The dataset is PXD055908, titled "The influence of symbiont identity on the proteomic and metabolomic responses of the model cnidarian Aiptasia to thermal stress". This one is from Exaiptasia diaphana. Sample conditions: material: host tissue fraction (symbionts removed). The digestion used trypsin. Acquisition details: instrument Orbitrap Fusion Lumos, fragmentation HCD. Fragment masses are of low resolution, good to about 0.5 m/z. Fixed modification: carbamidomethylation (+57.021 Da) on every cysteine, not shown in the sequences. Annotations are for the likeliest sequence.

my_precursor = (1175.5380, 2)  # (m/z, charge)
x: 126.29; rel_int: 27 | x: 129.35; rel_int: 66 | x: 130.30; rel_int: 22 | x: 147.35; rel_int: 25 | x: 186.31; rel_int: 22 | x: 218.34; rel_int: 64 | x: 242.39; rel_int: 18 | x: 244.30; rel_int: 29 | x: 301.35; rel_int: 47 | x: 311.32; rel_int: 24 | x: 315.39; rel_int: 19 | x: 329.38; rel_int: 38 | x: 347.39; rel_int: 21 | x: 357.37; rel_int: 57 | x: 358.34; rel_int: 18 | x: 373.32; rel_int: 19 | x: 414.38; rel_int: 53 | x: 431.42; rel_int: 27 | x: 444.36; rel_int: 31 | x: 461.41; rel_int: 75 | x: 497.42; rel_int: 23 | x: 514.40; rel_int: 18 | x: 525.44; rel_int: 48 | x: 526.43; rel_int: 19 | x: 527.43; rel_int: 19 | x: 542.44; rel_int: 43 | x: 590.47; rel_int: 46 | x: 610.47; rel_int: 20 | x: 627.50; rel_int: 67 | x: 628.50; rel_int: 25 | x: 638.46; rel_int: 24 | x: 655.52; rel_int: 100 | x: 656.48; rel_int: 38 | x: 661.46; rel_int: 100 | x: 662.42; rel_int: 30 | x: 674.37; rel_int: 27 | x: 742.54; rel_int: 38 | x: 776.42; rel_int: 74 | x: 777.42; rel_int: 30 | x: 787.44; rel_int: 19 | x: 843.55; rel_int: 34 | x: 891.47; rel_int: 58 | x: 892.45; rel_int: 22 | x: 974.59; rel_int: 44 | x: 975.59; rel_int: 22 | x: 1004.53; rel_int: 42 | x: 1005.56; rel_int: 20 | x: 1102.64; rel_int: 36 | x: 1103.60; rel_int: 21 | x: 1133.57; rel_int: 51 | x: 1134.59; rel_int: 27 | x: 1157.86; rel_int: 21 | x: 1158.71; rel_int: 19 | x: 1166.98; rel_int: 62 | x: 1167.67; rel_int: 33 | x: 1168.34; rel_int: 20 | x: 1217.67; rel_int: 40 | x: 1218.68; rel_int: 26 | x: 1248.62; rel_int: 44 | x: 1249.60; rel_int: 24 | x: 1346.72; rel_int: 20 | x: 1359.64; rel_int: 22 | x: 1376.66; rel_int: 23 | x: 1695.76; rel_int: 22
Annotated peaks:
mz,ion
147.35,y1
218.34,y2
347.39,y3
461.41,y4
590.47,y5
661.46,y6
776.42,y7
891.47,y8
1004.53,y9
1133.57,y10
1248.62,y11
1376.66,y12
1695.76,y15
242.39,b2
357.37,b3
414.38,b4
542.44,b5
655.52,b6
742.54,b7
843.55,b8
974.59,b9
1102.64,b10
1217.67,b11
1346.72,b12
444.36,y4-NH3
1359.64,y12-NH3
525.44,b5-NH3
638.46,b6-NH3
329.38,a3
514.40,a5
627.50,a6
1166.98,parent-H2O²⁺
358.34,b3 13C
526.43,b5-NH3 13C
656.48,b6 13C
662.42,y6 13C
777.42,y7 13C
892.45,y8 13C
975.59,b9 13C
1005.56,y9 13C
1103.60,b10 13C
1134.59,y10 13C
1218.68,b11 13C
1249.60,y11 13C
Ranked matches:
1. KLDGQISTMQDELDDAENEAK	secure, 99%
Calculated mass: 2349.0642 Da
Bonds covered: 19 of 20
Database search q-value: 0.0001
Observed mass: 2349.061 Da
Order not shown by the fragments: K1-L2